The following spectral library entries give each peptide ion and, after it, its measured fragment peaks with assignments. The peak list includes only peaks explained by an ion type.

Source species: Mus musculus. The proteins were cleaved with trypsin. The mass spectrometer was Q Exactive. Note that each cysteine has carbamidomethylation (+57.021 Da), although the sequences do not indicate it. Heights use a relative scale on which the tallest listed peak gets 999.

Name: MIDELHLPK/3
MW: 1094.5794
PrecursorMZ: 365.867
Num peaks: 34
84.0815 211 Imm-K-NH3
86.0971 999 Imm-L/I
88.0400 60 Imm-D
104.0533 888 Imm-M
110.0716 276 Imm-H
129.1025 149 y1-H2O
130.0865 98 y1-NH3
147.1128 180 y1
201.1231 274 ID-CO internal
217.0818 153 DE-CO internal
217.1369 507 a2
223.1552 56 LH-CO internal
226.1545 86 y2-H2O
229.1189 108 ID internal
244.1655 353 y2
245.0766 130 DE internal
245.1322 85 b2
247.6579 68 y4++
251.1504 182 LH internal
304.1993 55 y5++
357.2494 130 y3
358.1590 42 IDE internal
359.7152 46 y6-H2O++
364.2344 100 LHL internal
368.7203 47 y6++
380.1938 49 ELH internal
426.2338 198 y7++
482.7785 91 y8++
493.2784 52 ELHL internal
494.3104 94 y4
495.2195 194 DELH internal
607.3923 60 y5
736.4327 56 y6
851.4617 151 y7
Confidence: secure

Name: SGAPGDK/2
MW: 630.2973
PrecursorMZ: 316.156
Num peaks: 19
60.0452 504 a1
70.0658 225 Imm-P
84.0813 174 Imm-K-NH3
117.0659 216 a2
129.1021 282 y1-H2O
130.0861 122 y1-NH3
145.0605 999 b2
147.1125 308 y1
198.0871 37 b3-H2O
208.6102 304 y4++
216.0974 171 b3
244.1281 73 y5++
262.1395 105 y2
270.1080 209 PGD internal
319.1611 178 y3
398.2026 64 y4-H2O
416.2130 761 y4
487.2491 105 y5
544.2712 163 y6
Confidence: secure

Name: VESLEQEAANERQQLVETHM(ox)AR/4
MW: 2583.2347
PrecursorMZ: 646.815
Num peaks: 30
201.1226 999 a2
229.1173 653 b2
298.1379 119 b3-H2O
312.1545 88 ESL-H2O internal
316.1492 255 b3
330.1647 129 ESL internal
530.2526 101 y4
631.2991 214 y5
633.6402 85 y16+++
676.3297 108 y17+++
696.3424 115 y6-CH4SO
719.3375 160 y18+++
757.3752 133 y12++
760.3394 265 y6
786.0477 114 y20+++
795.4090 105 y7-CH4SO
814.4031 213 y13++
817.9167 108 y14-CH4SO++
818.4196 149 y14-CH4SO++ isotope
849.9159 262 y14++
853.4417 262 y15-CH4SO++
859.4088 233 y7
885.4350 461 y15++
917.9564 289 y16-CH4SO++
949.9572 513 y16++
1005.4674 130 y17-NH3++
1013.9895 301 y17++
1046.5013 112 y18-CH4SO++
1069.5026 90 y18-H2O++
1078.5060 208 y18++
Confidence: secure